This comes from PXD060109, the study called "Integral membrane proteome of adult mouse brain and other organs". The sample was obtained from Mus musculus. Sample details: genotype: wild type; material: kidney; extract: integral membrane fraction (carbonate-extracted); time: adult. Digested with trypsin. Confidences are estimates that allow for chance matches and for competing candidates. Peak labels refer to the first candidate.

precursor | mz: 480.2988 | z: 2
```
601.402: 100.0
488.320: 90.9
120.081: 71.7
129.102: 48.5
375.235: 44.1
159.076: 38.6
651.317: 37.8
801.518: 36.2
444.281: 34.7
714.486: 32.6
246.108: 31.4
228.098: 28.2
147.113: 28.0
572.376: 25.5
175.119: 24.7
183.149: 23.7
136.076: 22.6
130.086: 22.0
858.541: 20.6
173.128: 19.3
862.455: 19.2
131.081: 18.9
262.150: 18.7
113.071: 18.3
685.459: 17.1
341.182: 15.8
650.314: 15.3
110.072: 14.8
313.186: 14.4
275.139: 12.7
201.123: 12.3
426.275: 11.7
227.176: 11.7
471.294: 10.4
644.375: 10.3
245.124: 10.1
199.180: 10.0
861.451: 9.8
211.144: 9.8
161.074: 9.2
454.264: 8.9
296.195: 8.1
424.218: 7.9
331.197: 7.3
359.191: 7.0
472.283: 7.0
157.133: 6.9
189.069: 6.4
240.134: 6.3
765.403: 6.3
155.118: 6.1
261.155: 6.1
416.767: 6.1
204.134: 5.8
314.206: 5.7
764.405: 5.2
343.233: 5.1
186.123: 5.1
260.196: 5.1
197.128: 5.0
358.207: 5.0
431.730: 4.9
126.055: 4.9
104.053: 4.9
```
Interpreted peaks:
175.119,y(1)+ +R
262.150,y(2)+ +S
375.235,y(3)+ +I
488.320,y(4)+ +L
601.402,y(5)+ +L
714.486,y(6)+ +L
801.518,y(7)+ +S
858.541,y(8)+ +G
159.076,b(2)+ +TG
246.108,b(3)+ +S
359.191,b(4)+ +L
245.124,y(2)-NH3+
358.207,y(3)-NH3+
228.098,b(3)-H2O+
341.182,b(4)-H2O+
454.264,b(5)-H2O+
131.081,a(2)+
331.197,a(4)+
471.294,precursor-H2O++
173.128,int(SL-CO)
199.180,int(LL-CO)
201.123,int(SL)
227.176,int(LL)
296.195,int(SLL-H2O)
314.206,int(SLL)
Putative IDs:
- TGSLLLISR (prob. 99%)
Mods: none | Monoisotopic mass: 958.5811 Da | Precursor error: +2.0 ppm | Explained intensity: 51% | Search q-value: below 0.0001 | Protein match: Solute carrier family 22 member 12 (Slc22a12, Q8CFZ5) | Organism: Mus musculus | Neutral mass: 958.583 Da